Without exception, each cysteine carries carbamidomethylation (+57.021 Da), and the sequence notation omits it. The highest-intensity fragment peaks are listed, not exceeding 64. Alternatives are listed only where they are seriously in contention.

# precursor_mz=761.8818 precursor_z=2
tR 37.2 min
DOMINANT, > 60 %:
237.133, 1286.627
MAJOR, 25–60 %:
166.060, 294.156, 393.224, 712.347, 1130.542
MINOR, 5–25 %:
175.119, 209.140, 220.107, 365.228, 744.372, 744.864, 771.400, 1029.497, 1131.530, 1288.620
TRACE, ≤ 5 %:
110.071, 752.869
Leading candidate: VHGVTEETTTGVHR, firm, 99%
Mass error: -3.0 ppm
Bond coverage: 7 of 13
Residues whose order the peaks leave open: T8-H13
Peak identities:
imm H	110.07
y1+	175.12
a2+	209.14
b2+	237.13
b3+	294.16
a4+	365.23
b4+	393.22
y13++	712.35
p-H2O++	752.87
y7+	771.40
y9+	1029.50
y10+	1130.54
y12+	1286.63

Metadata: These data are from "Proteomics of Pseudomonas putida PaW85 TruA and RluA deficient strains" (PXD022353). Derived from Pseudomonas putida KT2440. Protease: trypsin. The data come from LTQ Orbitrap XL.